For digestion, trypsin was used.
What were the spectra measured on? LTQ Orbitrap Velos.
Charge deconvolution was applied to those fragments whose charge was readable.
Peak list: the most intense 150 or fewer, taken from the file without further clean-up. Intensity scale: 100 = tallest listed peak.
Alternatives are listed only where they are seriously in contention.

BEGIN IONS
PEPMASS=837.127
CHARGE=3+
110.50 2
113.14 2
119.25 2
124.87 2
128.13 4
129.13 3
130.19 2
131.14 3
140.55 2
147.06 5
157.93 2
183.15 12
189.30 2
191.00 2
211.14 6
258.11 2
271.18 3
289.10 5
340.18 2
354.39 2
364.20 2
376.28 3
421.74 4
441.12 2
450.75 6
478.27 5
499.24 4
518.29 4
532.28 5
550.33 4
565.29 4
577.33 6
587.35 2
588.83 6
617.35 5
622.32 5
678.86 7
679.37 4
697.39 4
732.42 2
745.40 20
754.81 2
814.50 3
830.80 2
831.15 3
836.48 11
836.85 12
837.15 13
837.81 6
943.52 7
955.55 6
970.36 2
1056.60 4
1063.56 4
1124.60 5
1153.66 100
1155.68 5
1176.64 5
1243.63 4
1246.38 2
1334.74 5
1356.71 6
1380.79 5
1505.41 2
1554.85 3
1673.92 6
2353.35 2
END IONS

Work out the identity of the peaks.
128.13,reporter ion
129.13,reporter ion
131.14,reporter ion
183.15,int. PL-CO
211.14,int. PL
289.10,int. C(+71.04)N
364.20,b(5)-H2O 2+
421.74,b(6) 2+
478.27,b(7) 2+
499.24,int. PLC(+71.04)N
565.29,b(8) 2+
577.33,y(10) 2+
587.35,y(5)
617.35,b(4)
622.32,b(9) 2+
678.86,b(10) 2+
745.40,b(5)
943.52,y(8)
955.55,b(7)
1056.60,y(9)
1153.66,y(10)
1243.63,b(9)
1356.71,b(10)
1380.79,y(12)
1554.85,y(13)

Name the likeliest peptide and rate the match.
1) SK(+229.16)GDQPLC(+71.04)NIPIENILAVER (prob. 99%)

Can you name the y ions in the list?
y5, y8, y9, y10, y12 and y13.

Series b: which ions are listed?
b4, b5, b6, b7, b8, b9 and b10.

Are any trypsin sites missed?
Uncut after K2; total 1.

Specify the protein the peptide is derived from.
Ras GTPase-activating protein 3 (Rasa3, Q60790), residues 615 to 634.